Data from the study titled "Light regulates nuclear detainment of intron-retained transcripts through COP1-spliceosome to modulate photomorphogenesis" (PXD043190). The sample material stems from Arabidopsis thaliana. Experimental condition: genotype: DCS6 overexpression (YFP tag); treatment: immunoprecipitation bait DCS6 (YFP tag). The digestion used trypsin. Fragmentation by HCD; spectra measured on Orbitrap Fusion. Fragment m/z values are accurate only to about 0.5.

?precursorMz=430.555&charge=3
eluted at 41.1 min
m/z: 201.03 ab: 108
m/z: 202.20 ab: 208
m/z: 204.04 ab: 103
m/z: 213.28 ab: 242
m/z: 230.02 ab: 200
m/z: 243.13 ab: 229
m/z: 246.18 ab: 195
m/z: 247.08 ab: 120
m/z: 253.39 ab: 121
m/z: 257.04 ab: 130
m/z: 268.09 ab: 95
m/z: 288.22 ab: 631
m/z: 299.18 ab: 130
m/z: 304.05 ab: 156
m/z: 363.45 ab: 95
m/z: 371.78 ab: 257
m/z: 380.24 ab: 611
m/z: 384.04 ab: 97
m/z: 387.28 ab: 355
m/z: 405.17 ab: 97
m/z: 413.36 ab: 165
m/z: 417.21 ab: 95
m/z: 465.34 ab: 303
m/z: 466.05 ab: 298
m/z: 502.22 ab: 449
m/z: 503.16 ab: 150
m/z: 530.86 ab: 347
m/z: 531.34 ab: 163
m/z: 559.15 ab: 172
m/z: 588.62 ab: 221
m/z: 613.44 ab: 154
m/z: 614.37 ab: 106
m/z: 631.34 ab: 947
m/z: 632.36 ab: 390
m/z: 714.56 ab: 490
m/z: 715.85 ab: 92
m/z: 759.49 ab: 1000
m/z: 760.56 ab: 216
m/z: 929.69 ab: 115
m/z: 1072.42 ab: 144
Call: NDMGIKEDVLR
Probability: 99%
Formula: C53H92N16O19S | Calculated mass: 1288.6445 Da | Bonds covered: 8 of 10 | Order not fixed by the main ion series: G4-I5, L10-R11
Matched peaks: y(2) = 288.22 | y(3) = 387.28 | y(4) = 502.22 | y(5) = 631.34 | y(6) = 759.49 | y(6)^2 = 380.24 | y(8) = 929.69 | y(8)^2 = 465.34 | y(9)^2 = 530.86 | y(10)^2 = 588.62 | b(2) = 230.02 | a(2) = 202.20 | y(4)+i = 503.16 | y(5)+i = 632.36 | y(6)+i = 760.56